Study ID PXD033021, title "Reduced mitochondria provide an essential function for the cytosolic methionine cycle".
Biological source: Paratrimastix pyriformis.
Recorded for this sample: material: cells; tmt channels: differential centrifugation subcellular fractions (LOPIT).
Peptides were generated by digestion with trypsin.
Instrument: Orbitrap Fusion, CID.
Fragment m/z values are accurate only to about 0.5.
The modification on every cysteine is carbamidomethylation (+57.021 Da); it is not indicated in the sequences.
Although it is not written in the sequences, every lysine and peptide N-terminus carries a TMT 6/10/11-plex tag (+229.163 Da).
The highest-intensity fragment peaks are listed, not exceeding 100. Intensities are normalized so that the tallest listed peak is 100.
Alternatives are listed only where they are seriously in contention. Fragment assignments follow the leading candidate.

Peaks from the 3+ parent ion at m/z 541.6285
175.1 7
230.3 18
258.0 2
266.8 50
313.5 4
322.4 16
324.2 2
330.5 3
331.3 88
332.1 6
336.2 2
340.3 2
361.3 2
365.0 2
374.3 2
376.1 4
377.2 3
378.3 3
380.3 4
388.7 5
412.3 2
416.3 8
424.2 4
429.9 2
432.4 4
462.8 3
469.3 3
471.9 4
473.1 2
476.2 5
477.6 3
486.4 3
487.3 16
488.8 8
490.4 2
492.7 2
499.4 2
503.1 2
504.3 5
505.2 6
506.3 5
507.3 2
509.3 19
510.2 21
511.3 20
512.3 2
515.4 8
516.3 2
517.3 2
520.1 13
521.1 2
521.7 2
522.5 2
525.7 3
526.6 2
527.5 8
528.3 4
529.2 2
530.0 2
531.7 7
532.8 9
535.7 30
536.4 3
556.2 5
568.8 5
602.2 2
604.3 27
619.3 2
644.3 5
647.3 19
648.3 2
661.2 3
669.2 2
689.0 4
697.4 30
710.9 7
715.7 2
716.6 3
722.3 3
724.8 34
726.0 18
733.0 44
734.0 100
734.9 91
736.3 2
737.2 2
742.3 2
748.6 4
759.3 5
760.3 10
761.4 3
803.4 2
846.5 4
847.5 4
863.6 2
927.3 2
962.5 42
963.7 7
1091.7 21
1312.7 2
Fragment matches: 175.1 -> y1; 266.8 -> y2^2; 331.3 -> y3^2; 416.3 -> b1; 432.4 -> y5^2; 469.3 -> b2-H2O; 487.3 -> b2; 488.8 -> y6^2; 515.4 -> y2-NH3; 516.3 -> y2-NH3 M+1; 535.7 -> precursor-H2O^3; 568.8 -> y7^2; 604.3 -> y8^2; 647.3 -> b3; 648.3 -> b3 M+1; 724.8 -> b8^2; 760.3 -> b4; 761.4 -> b4 M+1; 847.5 -> b5; 863.6 -> y5; 962.5 -> b6; 963.7 -> b6 M+1; 1091.7 -> b7
Suggested sequence: WACLSDEKR
Est. probability: 0.99
PTMs: only the fixed ones
Elemental formula: C65[13C]8H117N17[15N]2O20S
Share of listed intensity explained: 40%
Species: Paratrimastix pyriformis
Order not fixed by the main ion series: none